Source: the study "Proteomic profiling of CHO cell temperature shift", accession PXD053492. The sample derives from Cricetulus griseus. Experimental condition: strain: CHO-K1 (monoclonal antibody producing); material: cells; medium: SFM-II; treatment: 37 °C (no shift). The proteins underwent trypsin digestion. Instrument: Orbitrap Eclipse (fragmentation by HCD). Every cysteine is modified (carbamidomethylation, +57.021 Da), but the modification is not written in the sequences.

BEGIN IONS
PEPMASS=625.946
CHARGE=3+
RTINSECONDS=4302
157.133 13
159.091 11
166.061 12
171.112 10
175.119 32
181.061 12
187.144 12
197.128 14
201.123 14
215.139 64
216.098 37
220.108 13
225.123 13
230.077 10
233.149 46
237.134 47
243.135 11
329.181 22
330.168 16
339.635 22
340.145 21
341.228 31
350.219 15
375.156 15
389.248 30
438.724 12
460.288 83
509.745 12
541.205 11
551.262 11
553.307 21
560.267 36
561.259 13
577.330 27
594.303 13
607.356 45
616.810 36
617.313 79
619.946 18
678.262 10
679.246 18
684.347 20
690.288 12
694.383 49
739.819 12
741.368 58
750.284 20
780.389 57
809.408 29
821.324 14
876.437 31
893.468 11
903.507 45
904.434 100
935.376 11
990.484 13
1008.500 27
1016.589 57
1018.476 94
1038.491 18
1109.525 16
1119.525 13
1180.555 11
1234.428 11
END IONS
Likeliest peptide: QDWEHAANDDSFATIR
Reliability: 0.99
Not ruled out: none close
Mods: none
Formula: C80H114N24O29
Intensity explained: 29%
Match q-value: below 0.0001
Protein: Signal transducer and activator of transcription (Stat1, G3I9F9)
Position in protein: 41-56
Fragment matches:
159.091 → W immonium
175.119 → y1
216.098 → a2
339.635 → b5-H2O++
375.156 → b6-H2O++
389.248 → y3
460.288 → y4
541.205 → b4-H2O
607.356 → y5
619.946 → precursor-H2O+++
678.262 → b5-H2O
679.246 → b5-NH3
694.383 → y6
750.284 → b6-NH3
809.408 → y7
821.324 → b7-NH3
935.376 → b8-NH3
1038.491 → y9
1109.525 → y10
1180.555 → y11